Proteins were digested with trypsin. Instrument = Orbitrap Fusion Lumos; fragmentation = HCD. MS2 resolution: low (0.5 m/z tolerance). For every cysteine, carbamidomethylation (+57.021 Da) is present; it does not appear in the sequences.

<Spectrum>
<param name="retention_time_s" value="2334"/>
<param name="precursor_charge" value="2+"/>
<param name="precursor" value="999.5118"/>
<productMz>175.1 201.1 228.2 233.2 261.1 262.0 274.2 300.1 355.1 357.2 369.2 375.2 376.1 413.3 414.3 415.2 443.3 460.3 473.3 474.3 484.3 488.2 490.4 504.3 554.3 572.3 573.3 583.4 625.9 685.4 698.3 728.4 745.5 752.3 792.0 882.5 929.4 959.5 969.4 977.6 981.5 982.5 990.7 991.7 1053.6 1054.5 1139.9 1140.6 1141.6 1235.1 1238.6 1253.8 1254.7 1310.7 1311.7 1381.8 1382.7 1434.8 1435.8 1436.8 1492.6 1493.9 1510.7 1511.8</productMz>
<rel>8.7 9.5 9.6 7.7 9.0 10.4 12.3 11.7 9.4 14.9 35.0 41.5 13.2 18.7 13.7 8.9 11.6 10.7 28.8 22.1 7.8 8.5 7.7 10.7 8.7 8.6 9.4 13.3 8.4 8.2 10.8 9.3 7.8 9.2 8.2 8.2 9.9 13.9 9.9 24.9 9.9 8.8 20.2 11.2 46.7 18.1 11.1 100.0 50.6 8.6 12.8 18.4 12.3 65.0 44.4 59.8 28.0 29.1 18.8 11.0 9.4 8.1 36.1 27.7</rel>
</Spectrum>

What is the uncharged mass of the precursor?
(m/z − 1.00728) × 2 = 1997.009 Da.

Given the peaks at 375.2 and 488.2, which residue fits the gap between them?
Measured gap 113.0 versus residue mass 113.1: a match to leucine or isoleucine (L/I).

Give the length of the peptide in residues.
Its length is 18 residues.

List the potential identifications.
LFNLEAGISPEEDTLPPR (prob. 99%)

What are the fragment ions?
175.1 is y(1), 233.2 is a(2), 261.1 is b(2), 357.2 is b(3)-H2O, 369.2 is y(3), 375.2 is b(3), 376.1 is b(3) 13C, 460.3 is a(4), 488.2 is b(4), 583.4 is y(5), 698.3 is y(6), 728.4 is b(7)-NH3, 745.5 is b(7), 990.7 is parent-H2O++, 1053.6 is y(9), 1054.5 is y(9) 13C, 1140.6 is y(10), 1141.6 is y(10) 13C, 1253.8 is y(11), 1254.7 is y(11) 13C, 1310.7 is y(12), 1311.7 is y(12) 13C, 1381.8 is y(13), 1382.7 is y(13) 13C, 1510.7 is y(14), 1511.8 is y(14) 13C

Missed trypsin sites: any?
None present.

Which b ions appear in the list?
b2, b3, b4 and b7.